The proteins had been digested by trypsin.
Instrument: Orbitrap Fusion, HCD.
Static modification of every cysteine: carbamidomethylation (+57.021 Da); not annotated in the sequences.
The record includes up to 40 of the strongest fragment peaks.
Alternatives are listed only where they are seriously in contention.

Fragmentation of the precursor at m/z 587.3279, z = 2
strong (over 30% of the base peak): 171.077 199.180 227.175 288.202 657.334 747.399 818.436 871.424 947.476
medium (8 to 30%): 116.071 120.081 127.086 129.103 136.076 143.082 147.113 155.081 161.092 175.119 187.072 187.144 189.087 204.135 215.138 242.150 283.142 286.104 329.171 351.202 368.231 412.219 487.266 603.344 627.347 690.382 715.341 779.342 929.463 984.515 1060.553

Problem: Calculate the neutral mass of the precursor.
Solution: Applying (m/z − 1.00728) × 2 yields 1172.641 Da.

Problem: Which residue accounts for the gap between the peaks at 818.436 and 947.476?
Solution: A gap of 129.040 fits glutamate (E), residue mass 129.043.

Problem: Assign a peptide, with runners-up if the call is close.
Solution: LLEAGSSLDLR
ID confidence: 99%
Alternatives: none

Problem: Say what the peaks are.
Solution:
- 947.476: y9
- 199.180: a2
- 818.436: y8
- 747.399: y7
- 227.175: b2
- 288.202: y2
- 603.344: y5
- 929.463: y9-H2O
- 175.119: y1
- 690.382: y6
- 1060.553: y10

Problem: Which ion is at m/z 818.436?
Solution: m/z 818.436 corresponds to y8, i.e. the last 8 residues (AGSSLDLR), charge 1+.

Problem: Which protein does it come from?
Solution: Palmitoyltransferase (Zdhhc13, Q2TGJ6), residues 236 to 246.

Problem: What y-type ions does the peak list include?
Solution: y1, y2, y5, y6, y7, y8, y9 and y10.